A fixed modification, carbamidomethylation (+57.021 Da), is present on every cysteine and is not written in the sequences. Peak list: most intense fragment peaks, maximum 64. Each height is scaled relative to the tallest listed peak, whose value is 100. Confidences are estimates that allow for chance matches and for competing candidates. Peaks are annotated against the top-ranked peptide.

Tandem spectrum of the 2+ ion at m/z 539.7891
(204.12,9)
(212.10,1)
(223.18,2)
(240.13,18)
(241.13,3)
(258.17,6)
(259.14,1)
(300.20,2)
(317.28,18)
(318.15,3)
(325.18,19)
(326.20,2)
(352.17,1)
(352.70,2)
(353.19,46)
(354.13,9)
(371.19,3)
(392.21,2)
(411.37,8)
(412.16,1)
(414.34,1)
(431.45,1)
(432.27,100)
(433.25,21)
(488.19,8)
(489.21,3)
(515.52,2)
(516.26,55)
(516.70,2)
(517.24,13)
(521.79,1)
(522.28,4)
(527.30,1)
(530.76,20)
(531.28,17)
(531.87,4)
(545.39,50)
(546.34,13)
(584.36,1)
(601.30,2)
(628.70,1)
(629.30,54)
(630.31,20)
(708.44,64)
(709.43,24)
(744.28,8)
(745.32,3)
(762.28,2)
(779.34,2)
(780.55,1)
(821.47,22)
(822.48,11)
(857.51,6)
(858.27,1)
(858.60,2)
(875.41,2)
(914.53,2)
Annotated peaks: 204.12 y2 +GK, 317.28 y3 +L, 432.27 y4 +D, 545.39 y5 +L, 708.44 y6 +Y, 821.47 y7 +I, 411.37 y7++, 258.17 b2 +EQ, 371.19 b3 +I, 240.13 b2-H2O, 353.19 b3-H2O, 516.26 b4-H2O, 629.30 b5-H2O, 744.28 b6-H2O, 857.51 b7-H2O, 914.53 b8-H2O, 530.76 parent-H2O++, 433.25 y4 isotope, 546.34 y5 isotope, 709.43 y6 isotope, 822.48 y7 isotope
Match: EQIYLDLGK (prob. 0.99)
Mods: none
Molecular formula: C49H79N11O16
Bond coverage: 6 of 8
From protein: UDP-glucose 6-dehydrogenase (AB1Y20_001704, A0AB34K8I3)
Location: 382-390
Measured neutral mass: 1077.564 Da
Residues whose order the peaks leave open: E1-Q2, G8-K9

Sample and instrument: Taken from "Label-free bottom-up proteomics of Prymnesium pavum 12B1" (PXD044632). The sample was sourced from Prymnesium parvum. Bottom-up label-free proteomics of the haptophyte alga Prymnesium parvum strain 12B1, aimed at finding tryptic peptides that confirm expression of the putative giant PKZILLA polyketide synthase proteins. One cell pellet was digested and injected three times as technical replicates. Conditions of this sample: strain: 12B1; material: lyophilized cell pellet; extract: tryptic peptides (urea/SDS lysate). Digestion was done with trypsin. Setup: Orbitrap Fusion, CID. Expect fragment mass errors of up to 0.5 m/z.